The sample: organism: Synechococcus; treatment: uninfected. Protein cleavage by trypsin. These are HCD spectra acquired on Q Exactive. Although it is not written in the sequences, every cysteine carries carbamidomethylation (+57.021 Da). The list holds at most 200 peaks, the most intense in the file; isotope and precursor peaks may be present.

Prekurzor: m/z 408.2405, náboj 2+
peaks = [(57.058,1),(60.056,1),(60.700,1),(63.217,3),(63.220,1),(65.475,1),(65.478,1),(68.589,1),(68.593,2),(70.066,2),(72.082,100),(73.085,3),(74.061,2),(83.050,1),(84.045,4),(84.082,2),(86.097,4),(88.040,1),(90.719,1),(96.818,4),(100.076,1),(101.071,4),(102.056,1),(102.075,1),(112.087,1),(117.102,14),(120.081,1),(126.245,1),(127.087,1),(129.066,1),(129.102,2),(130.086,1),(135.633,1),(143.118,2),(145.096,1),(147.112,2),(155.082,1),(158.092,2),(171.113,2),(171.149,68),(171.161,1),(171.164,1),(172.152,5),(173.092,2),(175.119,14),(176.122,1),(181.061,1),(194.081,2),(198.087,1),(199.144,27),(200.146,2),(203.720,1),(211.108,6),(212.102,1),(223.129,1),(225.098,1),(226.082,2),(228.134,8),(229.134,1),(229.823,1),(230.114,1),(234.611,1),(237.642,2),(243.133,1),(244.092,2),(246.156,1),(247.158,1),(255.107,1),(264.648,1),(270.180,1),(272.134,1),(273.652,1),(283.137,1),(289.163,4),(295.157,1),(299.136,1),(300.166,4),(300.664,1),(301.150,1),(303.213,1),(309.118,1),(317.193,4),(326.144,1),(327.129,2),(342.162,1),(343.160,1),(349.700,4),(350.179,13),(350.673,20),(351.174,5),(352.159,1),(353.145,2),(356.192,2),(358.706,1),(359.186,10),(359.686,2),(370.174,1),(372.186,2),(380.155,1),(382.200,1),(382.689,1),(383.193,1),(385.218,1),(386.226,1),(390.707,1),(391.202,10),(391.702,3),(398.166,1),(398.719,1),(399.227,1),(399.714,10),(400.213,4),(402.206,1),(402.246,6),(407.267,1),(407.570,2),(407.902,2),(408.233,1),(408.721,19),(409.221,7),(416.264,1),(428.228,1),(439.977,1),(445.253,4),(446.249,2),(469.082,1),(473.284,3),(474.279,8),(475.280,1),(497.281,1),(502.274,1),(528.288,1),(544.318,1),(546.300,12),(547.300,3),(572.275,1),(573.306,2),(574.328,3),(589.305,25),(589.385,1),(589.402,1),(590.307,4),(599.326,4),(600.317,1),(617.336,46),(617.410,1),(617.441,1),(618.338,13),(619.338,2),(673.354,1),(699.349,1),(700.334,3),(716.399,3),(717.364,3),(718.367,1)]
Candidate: VVATQAAR
Posterior probability: 0.99
Modifications: none
Theoretical neutral mass: 814.4661 Da
Share of listed intensity explained: 56%
Bonds covered: 7 of 7
Measured neutral mass: 814.466 Da
Residues the ladder does not order: none
Assigned peaks: Imm-V 72.082, Imm-V isotope 73.085, Imm-T 74.061, Imm-Q-NH3 84.045, Imm-Q 101.071, Imm-Q isotope 102.075, Imm-R-NH3 112.087, int. VA-CO 143.118, int. AT-CO 145.096, int. AT-H2O 155.082, y1-NH3 158.092, int. VA 171.113, a2 171.149, a2 isotope 172.152, int. AT 173.092, y1 175.119, y1 isotope 176.122, b2 199.144, b2 isotope 200.146, int. TQ-H2O 212.102, y4 2+ 223.129, int. TQ 230.114, y2 246.156, y5-H2O 2+ 264.648, b3 270.180, y5 2+ 273.652, int. ATQ-H2O 283.137, y3-NH3 300.166, int. ATQ 301.150, y3 317.193, y7-H2O 2+ 349.700, y7 2+ 358.706, int. ATQA 372.186, y4-NH3 428.228, y4 445.253, y5-H2O 528.288, y5 546.300, y5 isotope 547.300, y6-H2O 599.326, y6 617.336, y6 isotope 618.338, y6 2nd isotope 619.338, y7 716.399